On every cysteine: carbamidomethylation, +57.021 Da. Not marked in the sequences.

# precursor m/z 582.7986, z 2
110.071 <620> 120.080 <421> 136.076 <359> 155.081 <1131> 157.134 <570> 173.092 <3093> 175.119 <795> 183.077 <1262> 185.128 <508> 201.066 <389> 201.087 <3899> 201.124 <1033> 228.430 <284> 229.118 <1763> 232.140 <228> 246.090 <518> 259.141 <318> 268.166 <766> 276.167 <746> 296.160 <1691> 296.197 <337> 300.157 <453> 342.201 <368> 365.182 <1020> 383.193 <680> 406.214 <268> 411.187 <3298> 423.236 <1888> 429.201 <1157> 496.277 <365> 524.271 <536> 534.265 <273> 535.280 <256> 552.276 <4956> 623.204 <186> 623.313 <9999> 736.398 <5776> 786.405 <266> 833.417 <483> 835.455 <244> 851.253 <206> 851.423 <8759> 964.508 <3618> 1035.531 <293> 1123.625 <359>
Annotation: 120.080 -> Imm-F; 157.134 -> AL-CO internal; 173.092 -> a2; 175.119 -> y1; 183.077 -> b2-H2O; 185.128 -> AL internal; 201.087 -> b2; 201.124 -> LD-CO internal; 229.118 -> LD internal; 259.141 -> y2-NH3; 276.167 -> y2; 296.160 -> b3-H2O; 300.157 -> ALD internal; 342.201 -> LDL internal; 406.214 -> y3-NH3; 411.187 -> b4-H2O; 423.236 -> y3; 429.201 -> b4; 524.271 -> b5-H2O; 534.265 -> y4-H2O; 552.276 -> y4; 623.313 -> y5; 736.398 -> y6; 833.417 -> y7-H2O; 851.423 -> y7; 964.508 -> y8; 1035.531 -> y9
Hits:
1. EALDLAEFTR: very strong
Bonds covered: 9 of 9
Observed mass: 1163.583 Da
Stretches of unproven order: none

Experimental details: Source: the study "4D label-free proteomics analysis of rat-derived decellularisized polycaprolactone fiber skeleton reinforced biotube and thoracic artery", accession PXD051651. The sample under study is from Rattus norvegicus. Recorded for this sample: material: decellularized polycaprolactone fiber reinforced biotube. Digested with trypsin. Spectra were recorded on Orbitrap Fusion using HCD fragmentation.